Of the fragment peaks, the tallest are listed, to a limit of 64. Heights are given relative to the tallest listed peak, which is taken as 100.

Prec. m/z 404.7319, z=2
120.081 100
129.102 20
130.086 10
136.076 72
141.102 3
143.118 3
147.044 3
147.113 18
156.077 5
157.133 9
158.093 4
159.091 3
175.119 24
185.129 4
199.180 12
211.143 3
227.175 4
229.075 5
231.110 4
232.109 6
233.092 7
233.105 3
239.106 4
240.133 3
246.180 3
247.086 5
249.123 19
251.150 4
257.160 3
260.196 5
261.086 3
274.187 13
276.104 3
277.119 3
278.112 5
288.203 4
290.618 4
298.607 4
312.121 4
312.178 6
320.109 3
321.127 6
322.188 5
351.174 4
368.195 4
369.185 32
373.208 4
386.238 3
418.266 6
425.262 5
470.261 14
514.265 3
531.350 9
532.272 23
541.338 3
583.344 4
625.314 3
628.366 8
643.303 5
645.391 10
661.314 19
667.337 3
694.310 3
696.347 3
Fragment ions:
129.102 → y1-H2O
130.086 → y1-NH3
136.076 → imm Y
147.113 → y1
260.196 → y2
261.086 → b2-NH3
278.112 → b2
418.266 → y4
531.350 → y5
628.366 → y6-NH3
645.391 → y6
Possible identities: {"YNLGTLK": 0.98}
Mods: none
Elemental formula: C37H61N9O11
Calculated mass: 807.4491 Da
Explained intensity: 28%
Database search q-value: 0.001
Protein: Conserved oligomeric Golgi complex subunit 5 (COG5, Q9UP83)
Position in protein: 267-273
Organism: Homo sapiens
Measured neutral mass: 807.449 Da

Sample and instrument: Organism: Homo sapiens. Conditions of this sample: strain: MOLM-14; material: cells; genotype: NRAS G12C; extract: multiplexed kinase inhibitor bead enrichment. Cleaved with trypsin. The instrument was Q Exactive HF, and the fragmentation method was HCD.